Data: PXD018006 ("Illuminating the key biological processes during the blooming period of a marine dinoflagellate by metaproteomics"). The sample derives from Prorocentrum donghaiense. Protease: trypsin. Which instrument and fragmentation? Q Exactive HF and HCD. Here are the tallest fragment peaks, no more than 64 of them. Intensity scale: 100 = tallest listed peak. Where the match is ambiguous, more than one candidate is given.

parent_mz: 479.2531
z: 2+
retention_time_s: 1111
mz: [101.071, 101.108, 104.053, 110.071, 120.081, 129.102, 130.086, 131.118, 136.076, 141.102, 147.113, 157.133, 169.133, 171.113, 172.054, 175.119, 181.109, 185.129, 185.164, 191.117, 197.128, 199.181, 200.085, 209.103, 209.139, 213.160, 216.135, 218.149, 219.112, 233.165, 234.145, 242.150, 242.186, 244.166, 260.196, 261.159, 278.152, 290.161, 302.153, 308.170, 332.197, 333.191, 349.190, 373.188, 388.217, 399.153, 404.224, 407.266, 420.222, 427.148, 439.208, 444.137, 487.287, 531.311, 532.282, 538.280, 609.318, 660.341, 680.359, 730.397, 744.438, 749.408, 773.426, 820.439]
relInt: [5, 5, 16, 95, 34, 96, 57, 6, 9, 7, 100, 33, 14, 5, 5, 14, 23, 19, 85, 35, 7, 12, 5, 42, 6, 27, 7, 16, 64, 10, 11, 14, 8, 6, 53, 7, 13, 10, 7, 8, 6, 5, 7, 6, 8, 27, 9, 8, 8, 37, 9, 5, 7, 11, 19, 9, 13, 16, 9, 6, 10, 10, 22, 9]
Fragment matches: Imm-K (101.108) | Imm-M (104.053) | Imm-H (110.071) | y1-H2O (129.102) | y1-NH3 (130.086) | y1 (147.113) | a2 (181.109) | b2 (209.103) | internal-VAA (242.150) | y2 (278.152) | b3-H2O (290.161) | internal-AVM (302.153) | b3 (308.170) | y3 (349.190) | internal-MVAA (373.188) | y4 (420.222) | b4 (439.208) | b5 (538.280) | b6 (609.318) | b7 (680.359) | y7 (749.408) | y8 (820.439)
Top hit: HAVMVAAMK
Conf.: very high
Modifications: none; Precursor error: -2.0 ppm; Share of listed intensity explained: 44%; Precursor neutral mass: 956.492 Da; Peptide ends: one end was not made by the enzyme